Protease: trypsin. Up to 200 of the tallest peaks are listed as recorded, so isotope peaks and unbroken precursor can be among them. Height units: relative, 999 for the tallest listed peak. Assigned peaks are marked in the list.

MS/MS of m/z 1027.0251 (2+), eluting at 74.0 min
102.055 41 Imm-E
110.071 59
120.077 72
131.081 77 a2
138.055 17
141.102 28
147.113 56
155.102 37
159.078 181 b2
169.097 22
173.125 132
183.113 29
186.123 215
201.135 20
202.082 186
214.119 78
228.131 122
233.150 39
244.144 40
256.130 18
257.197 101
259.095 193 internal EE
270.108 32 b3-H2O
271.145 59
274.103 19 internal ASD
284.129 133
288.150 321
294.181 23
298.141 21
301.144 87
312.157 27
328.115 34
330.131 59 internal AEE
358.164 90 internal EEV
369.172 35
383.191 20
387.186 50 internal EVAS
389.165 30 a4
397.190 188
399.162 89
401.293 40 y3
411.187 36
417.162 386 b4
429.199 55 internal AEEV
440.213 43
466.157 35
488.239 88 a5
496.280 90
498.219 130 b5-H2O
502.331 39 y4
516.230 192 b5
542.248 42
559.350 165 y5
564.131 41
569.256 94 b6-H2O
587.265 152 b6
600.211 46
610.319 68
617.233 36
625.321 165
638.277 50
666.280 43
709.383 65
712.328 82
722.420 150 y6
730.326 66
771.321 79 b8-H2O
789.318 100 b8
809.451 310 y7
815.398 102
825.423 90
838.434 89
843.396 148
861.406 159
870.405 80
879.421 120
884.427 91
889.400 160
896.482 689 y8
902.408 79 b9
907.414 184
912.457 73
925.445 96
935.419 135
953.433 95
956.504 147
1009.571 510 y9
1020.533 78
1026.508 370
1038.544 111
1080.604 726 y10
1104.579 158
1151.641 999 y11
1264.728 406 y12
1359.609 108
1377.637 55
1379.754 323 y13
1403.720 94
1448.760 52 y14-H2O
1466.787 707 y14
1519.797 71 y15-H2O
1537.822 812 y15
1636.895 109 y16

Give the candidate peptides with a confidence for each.
#1 SAEEVASDIAALSSYGTIRL	high

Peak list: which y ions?
y3, y4, y5, y6, y7, y8, y9, y10, y11, y12, y13, y14, y15 and y16.

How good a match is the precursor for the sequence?
From the calculated m/z, 1027.0260, an error of -0.9 ppm follows.